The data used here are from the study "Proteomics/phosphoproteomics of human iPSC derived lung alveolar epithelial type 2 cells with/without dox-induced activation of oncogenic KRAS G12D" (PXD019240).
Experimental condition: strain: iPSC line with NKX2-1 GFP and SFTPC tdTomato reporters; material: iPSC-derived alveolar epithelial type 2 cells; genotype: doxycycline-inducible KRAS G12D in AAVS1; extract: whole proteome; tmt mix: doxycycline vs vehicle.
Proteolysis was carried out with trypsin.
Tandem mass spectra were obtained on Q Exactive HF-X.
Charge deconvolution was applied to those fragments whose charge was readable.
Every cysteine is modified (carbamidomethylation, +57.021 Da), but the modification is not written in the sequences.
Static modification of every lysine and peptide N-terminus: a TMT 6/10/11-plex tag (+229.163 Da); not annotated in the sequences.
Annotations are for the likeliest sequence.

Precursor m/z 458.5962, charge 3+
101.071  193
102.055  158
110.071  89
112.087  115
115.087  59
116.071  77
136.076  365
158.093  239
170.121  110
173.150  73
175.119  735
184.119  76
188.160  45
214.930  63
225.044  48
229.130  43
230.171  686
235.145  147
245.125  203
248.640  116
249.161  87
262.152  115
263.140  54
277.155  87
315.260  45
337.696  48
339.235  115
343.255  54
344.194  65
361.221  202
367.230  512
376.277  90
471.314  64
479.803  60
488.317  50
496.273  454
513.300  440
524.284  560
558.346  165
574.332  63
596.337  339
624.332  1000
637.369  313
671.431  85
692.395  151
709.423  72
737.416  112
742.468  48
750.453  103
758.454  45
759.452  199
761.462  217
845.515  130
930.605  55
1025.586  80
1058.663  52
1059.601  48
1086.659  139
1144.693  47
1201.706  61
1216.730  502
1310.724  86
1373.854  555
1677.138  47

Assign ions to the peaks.
y1 = 175.119, y2 = 262.152, y3 = 361.221, y4 = 524.284, y5 = 637.369, y6 = 750.453, b1 = 367.230, b1^2+ = 184.119, b2 = 496.273, b2^2+ = 248.640, b3 = 624.332, b4 = 737.416, y1-NH3 = 158.093, y2-NH3 = 245.125, y3-NH3 = 344.194, a1 = 339.235, a3 = 596.337, a4 = 709.423, internal YV-CO = 235.145, internal LY-CO = 249.161, internal YV = 263.140, internal LY = 277.155, Imm-Q = 101.071, Imm-E = 102.055, Imm-H = 110.071, Imm-R-NH3 = 112.087, Imm-Y = 136.076, intact tag = 230.171

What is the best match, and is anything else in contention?
- HEQLLYVSR (prob. 0.99)

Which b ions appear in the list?
b1, b2, b3 and b4.

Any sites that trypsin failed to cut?
No missed sites.

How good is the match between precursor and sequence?
The calculated m/z comes out at 458.5961, for an error of +0.1 ppm.